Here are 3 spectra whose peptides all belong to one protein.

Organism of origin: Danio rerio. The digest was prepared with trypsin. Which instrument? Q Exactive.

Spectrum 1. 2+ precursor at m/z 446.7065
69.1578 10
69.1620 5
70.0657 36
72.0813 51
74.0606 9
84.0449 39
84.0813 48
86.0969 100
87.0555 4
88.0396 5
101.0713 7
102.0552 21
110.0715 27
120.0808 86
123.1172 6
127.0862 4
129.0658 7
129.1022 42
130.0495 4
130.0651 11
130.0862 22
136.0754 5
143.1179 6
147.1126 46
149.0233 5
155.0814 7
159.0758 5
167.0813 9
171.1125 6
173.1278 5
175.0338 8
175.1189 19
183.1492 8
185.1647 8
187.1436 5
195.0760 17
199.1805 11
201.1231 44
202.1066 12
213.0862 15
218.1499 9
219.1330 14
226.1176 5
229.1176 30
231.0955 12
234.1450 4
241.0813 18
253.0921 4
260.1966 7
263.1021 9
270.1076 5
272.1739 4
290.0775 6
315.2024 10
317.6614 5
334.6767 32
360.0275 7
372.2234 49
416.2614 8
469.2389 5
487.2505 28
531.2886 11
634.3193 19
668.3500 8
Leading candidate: EEFDGPAK [confident]
Ions assigned:
120.0808 → Imm-F
372.2234 → y4+
84.0813 → Imm-K-NH3
147.1126 → y1+
201.1231 → y2-NH3+
129.1022 → y1-H2O+
84.0449 → Imm-E-H2O
70.0657 → Imm-P
487.2505 → y5+
130.0862 → y1-NH3+
102.0552 → a1+
634.3193 → y6+
241.0813 → b2-H2O+
231.0955 → a2+
315.2024 → y3+
218.1499 → y2+
226.1176 → int GPA
317.6614 → y6++
88.0396 → Imm-D
270.1076 → int DGP
469.2389 → y5-H2O+

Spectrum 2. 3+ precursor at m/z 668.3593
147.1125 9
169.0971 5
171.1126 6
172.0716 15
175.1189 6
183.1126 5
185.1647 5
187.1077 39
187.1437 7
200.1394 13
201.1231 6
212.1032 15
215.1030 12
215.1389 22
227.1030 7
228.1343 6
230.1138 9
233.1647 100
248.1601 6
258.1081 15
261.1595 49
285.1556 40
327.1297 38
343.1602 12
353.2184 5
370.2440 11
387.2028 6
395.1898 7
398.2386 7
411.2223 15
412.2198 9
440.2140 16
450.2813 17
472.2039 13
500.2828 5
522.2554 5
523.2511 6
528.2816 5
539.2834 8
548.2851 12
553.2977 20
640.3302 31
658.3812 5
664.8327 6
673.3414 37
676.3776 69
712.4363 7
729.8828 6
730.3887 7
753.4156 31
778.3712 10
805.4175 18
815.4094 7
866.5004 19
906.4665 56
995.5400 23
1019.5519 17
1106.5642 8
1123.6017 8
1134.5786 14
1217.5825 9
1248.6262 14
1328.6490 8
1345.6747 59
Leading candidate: LFIGNLPNDITEPEFRK [confident]
Ions assigned:
233.1647 → a2+
676.3776 → y5+
1345.6747 → y11+
906.4665 → y7+
261.1595 → b2+
285.1556 → int IGN
327.1297 → int PND
673.3414 → y11++
215.1389 → int IT
805.4175 → y6+
1019.5519 → y8+
450.2813 → y3+
440.2140 → int LPND
172.0716 → int GN
212.1032 → int PN
1134.5786 → y9+
1248.6262 → y10+
200.1394 → int NL-CO
147.1125 → y1+
1328.6490 → y11-NH3+
815.4094 → y14++
227.1030 → int EP
730.3887 → y12++ 13C
187.1437 → int IT-CO
398.2386 → int IGNL
664.8327 → y11-NH3++
228.1343 → int NL
729.8828 → y12++
171.1126 → int IG
528.2816 → b5-NH3+
Apparently also in the isolation window: DVQELLTQYTK (2+), giving b2+ 215.1030, y2+ 248.1601, b3+ 343.1602, y3+ 411.2223, b4+ 472.2039, y4+ 539.2834, y5+ 640.3302, y6+ 753.4156, y7+ 866.5004, y8+ 995.5400, y9+ 1123.6017

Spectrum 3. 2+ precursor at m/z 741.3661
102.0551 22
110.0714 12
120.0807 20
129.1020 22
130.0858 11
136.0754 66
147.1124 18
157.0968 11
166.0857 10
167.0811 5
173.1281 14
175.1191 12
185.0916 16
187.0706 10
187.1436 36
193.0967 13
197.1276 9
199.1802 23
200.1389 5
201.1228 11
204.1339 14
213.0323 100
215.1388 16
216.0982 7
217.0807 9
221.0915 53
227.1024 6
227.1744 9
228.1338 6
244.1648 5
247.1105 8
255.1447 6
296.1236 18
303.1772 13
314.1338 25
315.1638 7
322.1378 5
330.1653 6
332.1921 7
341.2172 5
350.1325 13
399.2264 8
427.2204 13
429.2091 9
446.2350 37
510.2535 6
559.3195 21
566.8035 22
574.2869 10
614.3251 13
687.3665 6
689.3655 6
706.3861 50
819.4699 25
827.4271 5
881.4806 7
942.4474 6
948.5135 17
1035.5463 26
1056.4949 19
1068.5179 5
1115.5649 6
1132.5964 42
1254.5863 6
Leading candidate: YGEPSEIFINQGK [confident]
Ions assigned:
136.0754 → Imm-Y
221.0915 → b2+
706.3861 → y6+
1132.5964 → y10+
446.2350 → y4+
1035.5463 → y9+
314.1338 → int EPS
819.4699 → y7+
129.1020 → y1-H2O+
566.8035 → y10++
102.0551 → Imm-E
559.3195 → y5+
120.0807 → Imm-F
147.1124 → y1+
296.1236 → int EPS-H2O
948.5135 → y8+
185.0916 → int PS
204.1339 → y2+
193.0967 → a2+
350.1325 → b3+
427.2204 → int PSEI
130.0858 → y1-NH3+
157.0968 → int PS-CO
574.2869 → int PSEIF
187.0706 → int GE
429.2091 → y4-NH3+
217.0807 → int SE
315.1638 → y3-NH3+
332.1921 → y3+
689.3655 → y6-NH3+
227.1024 → int EP
687.3665 → int PSEIFI
1115.5649 → y10-NH3+
228.1338 → int IN
330.1653 → int SEI
167.0811 → int PS-H2O
200.1389 → int IN-CO
322.1378 → a3+

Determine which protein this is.
Splicing factor, proline- and glutamine-rich (sfpq, A0A8M1PEX4).

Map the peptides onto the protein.
LFIGNLPNDITEPEFRK (241-257), YGEPSEIFINQGK (262-274), EEFDGPAK (627-634).

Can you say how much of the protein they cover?
Together they cover 38 out of 638 residues (6%).